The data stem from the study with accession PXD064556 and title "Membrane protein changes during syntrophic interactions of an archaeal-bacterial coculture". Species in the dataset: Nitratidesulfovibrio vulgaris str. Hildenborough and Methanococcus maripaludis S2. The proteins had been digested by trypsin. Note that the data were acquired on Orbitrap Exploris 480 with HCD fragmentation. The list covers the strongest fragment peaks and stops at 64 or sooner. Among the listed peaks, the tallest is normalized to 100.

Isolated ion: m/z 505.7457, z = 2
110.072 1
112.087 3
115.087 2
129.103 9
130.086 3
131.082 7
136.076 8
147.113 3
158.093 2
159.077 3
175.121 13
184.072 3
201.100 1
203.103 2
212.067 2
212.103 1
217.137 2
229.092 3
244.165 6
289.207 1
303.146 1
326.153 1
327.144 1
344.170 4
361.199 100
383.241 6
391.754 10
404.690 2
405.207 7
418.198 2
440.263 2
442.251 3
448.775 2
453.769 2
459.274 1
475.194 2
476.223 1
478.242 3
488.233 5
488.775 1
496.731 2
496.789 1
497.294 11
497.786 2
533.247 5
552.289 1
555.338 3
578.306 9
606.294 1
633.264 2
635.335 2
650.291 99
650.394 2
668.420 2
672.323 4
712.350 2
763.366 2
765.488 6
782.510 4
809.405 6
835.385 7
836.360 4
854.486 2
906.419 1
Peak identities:
175.121 → y1
361.199 → y2
476.223 → y3
533.247 → y4
159.077 → b2
478.242 → b4
650.291 → b6
836.360 → b7
158.093 → y1-NH3
344.170 → y2-NH3
672.323 → y5-NH3
835.385 → y6-NH3
418.198 → y6-NH3^2
906.419 → y7-NH3
633.264 → b6-NH3
131.082 → a2
112.087 → imm(R-NH3)
136.076 → imm(Y)
Assignment: SAYRGDWR
Confidence: 99%
Formula: C44H63N15O13 | Bonds covered: 5 of 7 | Observed mass: 1009.477 Da | Specificity: one end was not made by the enzyme | Residues whose order the peaks leave open: S1-A2, Y3-R4